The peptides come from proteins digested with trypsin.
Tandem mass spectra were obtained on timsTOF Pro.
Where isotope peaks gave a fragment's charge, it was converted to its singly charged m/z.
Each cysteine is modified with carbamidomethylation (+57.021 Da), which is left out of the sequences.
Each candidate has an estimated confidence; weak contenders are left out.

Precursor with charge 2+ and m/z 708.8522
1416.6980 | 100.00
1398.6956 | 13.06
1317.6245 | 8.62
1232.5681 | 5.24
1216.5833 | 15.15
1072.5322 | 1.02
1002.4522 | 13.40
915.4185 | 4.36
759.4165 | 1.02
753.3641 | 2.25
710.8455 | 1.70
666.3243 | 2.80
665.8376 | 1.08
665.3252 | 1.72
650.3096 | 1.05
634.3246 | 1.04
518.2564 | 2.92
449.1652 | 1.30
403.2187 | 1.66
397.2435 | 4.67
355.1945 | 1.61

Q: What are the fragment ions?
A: 518.2564 (y4+) | 665.3252 (y5+) | 915.4185 (y7+) | 1002.4522 (y8+) | 1216.5833 (y9+) | 1317.6245 (y10+) | 650.3096 (y10-H2O++) | 397.2435 (b3-H2O+) | 1416.6980 (precursor+) | 403.2187 (TK(hib)S internal)

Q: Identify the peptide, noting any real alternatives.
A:
1. VTK(hib)SYSFDEVR - 0.90

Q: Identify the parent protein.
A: Nicotinamide phosphoribosyltransferase (Nampt, Q99KQ4), residues 467 to 477.

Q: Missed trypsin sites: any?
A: It has none.

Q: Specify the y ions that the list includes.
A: y4, y5, y7, y8, y9 and y10.

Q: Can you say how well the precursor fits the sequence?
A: The calculated value is m/z 708.8539, and the resulting error is -2.4 ppm.